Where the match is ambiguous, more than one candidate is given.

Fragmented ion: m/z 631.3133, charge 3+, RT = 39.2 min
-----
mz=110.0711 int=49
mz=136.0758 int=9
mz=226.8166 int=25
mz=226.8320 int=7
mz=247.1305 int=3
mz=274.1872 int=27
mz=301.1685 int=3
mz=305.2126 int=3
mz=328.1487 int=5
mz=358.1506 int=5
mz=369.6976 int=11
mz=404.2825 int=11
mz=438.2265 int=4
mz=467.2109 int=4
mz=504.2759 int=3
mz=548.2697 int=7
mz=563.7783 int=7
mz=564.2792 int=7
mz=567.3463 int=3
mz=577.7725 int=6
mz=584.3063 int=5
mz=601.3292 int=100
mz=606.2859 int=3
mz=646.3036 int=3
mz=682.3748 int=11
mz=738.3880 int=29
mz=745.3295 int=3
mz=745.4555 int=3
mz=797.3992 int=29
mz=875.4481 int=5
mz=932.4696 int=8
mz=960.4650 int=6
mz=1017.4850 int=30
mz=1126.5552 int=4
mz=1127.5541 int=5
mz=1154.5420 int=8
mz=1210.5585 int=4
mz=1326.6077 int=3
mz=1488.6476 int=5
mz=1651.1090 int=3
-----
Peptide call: (+304.21)-VYDDYGHHPTEVR
How sure: very strong
Formula: C78[13C]7H123N21[15N]2O26
Theoretical neutral mass: 1890.9185 Da
Matched intensity: 85%
Protein match: UDP-N-acetylmuramate--L-alanine ligase (murC, P61676)
Protein's organism: Bdellovibrio bacteriovorus
Stretches of unproven order: T10-E11, V12-R13
Assignments: 274.1872 [y2], 504.2759 [y4], 601.3292 [y5], 301.1685 [y5²⁺], 738.3880 [y6], 369.6976 [y6²⁺], 875.4481 [y7], 438.2265 [y7²⁺], 932.4696 [y8], 548.2697 [y9²⁺], 1210.5585 [y10], 1488.6476 [y12], 404.2825 [b1], 567.3463 [b2], 682.3748 [b3], 797.3992 [b4], 960.4650 [b5], 1017.4850 [b6], 1154.5420 [b7], 577.7725 [b7²⁺], 646.3036 [b8²⁺], 584.3063 [y5-NH3], 1126.5552 [a7], 328.1487 [int PTE], 358.1506 [int YGH], 110.0711 [immonium H], 136.0758 [immonium Y], 305.2126 [intact tag], 1127.5541 [a7+i]

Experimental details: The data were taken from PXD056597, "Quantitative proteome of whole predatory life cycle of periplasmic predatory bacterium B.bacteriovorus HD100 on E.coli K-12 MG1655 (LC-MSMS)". The sample was obtained from Bdellovibrio bacteriovorus HD100. Sample details: strain: HD100 and K-12 MG1655; material: cell pellet; genotype: wild type; medium: Ca/HEPES buffer. Proteins were proteolysed with trypsin. The instrument used was Orbitrap Fusion Lumos.